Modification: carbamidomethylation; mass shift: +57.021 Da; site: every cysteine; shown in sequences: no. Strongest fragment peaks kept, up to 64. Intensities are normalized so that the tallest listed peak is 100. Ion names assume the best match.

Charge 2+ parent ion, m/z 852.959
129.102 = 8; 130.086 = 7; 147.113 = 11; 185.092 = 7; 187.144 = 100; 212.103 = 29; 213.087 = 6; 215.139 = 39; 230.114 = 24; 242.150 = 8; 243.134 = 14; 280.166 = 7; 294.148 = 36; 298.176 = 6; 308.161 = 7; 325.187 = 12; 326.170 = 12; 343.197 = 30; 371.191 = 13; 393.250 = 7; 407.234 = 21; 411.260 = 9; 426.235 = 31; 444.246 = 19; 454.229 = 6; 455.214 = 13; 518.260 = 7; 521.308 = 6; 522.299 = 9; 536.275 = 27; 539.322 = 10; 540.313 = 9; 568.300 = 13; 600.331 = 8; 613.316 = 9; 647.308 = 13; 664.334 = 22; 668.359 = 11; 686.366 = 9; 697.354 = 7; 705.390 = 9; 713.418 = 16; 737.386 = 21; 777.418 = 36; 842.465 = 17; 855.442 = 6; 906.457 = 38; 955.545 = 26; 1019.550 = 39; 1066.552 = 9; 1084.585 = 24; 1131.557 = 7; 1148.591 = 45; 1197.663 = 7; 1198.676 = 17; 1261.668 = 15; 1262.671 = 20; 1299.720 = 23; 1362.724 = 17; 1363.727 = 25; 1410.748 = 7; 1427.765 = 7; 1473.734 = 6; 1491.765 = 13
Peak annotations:
m/z 129.102: y1-H2O
m/z 130.086: y1-NH3
m/z 147.113: y1
m/z 187.144: a2
m/z 212.103: QT-H2O internal
m/z 215.139: b2
m/z 230.114: QT internal
m/z 242.150: IQ internal
m/z 243.134: LE internal
m/z 294.148: y2
m/z 325.187: b3-H2O
m/z 326.170: b3-NH3
m/z 343.197: b3
m/z 371.191: ELQ internal
m/z 407.234: y3
m/z 426.235: b4-H2O
m/z 444.246: b4
m/z 518.260: y4-H2O
m/z 536.275: y4
m/z 539.322: b5-H2O
m/z 540.313: b5-NH3
m/z 600.331: y5-CH4SO
m/z 647.308: y5-NH3
m/z 664.334: y5
m/z 668.359: b6-H2O
m/z 686.366: b6
m/z 713.418: y6-CH4SO
m/z 737.386: y12-NH3^2
m/z 777.418: y6
m/z 842.465: y7-CH4SO
m/z 906.457: y7
m/z 955.545: y8-CH4SO
m/z 1019.550: y8
m/z 1084.585: y9-CH4SO
m/z 1131.557: y9-NH3
m/z 1148.591: y9
m/z 1261.668: y10
m/z 1262.671: y10 iso1
m/z 1362.724: y11
m/z 1363.727: y11 iso1
m/z 1473.734: y12-NH3
Best hit: TIQTLELELQEIM[+15.9949]K
Confidence: 99%
Chemical formula: C74H129N17O26S; Explained intensity: 81%; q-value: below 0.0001; From protein: glutamine--fructose-6-phosphate transaminase (isomerizing) (SMACR_00314, A0A8S9A5X9); Protein positions: 323-336; Stretches of unproven order: T1-I2

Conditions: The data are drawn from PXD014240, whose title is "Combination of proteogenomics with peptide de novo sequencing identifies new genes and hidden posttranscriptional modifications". Species sampled: Sordaria macrospora. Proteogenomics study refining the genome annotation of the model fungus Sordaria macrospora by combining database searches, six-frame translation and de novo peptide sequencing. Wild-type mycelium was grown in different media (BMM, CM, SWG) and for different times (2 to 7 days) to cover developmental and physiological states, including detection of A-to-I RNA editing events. Recorded for this sample: strain: R19027 (wild type); genotype: wild type; genome: PRJNA391581; material: mycelium; time: 7 days; medium: BMM liquid medium; method: trypsin digestion, pH 8. Protein cleavage by trypsin.